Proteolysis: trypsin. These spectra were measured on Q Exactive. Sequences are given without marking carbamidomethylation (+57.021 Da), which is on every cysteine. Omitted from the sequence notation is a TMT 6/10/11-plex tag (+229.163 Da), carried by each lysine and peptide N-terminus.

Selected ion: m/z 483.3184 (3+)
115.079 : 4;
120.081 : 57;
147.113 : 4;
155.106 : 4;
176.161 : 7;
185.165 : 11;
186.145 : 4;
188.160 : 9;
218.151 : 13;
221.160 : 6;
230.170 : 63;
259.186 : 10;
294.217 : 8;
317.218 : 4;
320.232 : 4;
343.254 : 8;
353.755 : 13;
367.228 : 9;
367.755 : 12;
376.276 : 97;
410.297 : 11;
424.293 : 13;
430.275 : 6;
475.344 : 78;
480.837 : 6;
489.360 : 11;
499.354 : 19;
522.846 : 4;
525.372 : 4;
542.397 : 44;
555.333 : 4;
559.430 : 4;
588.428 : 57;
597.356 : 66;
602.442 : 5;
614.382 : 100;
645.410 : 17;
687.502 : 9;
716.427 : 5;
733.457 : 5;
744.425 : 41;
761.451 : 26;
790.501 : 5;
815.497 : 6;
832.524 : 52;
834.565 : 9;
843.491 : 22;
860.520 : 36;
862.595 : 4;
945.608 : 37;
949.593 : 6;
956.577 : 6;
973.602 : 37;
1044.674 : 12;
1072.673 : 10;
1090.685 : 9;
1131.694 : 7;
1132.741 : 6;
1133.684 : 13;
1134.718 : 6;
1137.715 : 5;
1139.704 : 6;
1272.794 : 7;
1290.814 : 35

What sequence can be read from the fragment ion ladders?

The neutral mass of the precursor (m/z 483.3184, 3+) is 1446.933 Da.

In the y series, reading runs from the C-terminus and begins at water plus a proton (19.018):
y1 376.276: +357.258 = K(+229.16)
y2 475.344: +99.068 = V
y3 588.428: +113.084 = L/I
y4 687.502: +99.074 = V
y5 834.565: +147.063 = F
y6 949.593: +115.028 = D
MH+ minus the last y ion: 498.35 = a gap that could be L/I + R, after taking off the terminal +229.16

Beginning at a proton (1.007), read the b ions from the N-terminus:
b1 343.254: +342.247 = L/I with the terminal +229.16
b2 499.354: +156.100 = R
b3 614.382: +115.028 = D
b4 761.451: +147.069 = F
b5 860.520: +99.069 = V
b6 973.602: +113.082 = L/I
b7 1072.673: +99.071 = V
Beyond the last b ion, up to the whole peptide (MH+, less water): 357.26 = K(+229.16)

The matching peptide is LRDFVLVK; 1446.933 Da is its calculated mass. The steps do not tell L from I, so the letters chosen there are not shown by the ladders.

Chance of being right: 99%
Fragment matches:
y1 +K: 376.28
y2 +V: 475.34
y3 +L: 588.43
y4 +V: 687.50
y5 +F: 834.57
y6 +D: 949.59
b1 +L: 343.25
b2 +R: 499.35
b3 +D: 614.38
b4 +F: 761.45
b5 +V: 860.52
b6 +L: 973.60
b7 +V: 1072.67
b3-NH3: 597.36
b4-NH3: 744.43
b5-NH3: 843.49
b6-NH3: 956.58
a4: 733.46
a5: 832.52
a6: 945.61
a7: 1044.67
immonium F: 120.08
cleaved tag: 230.17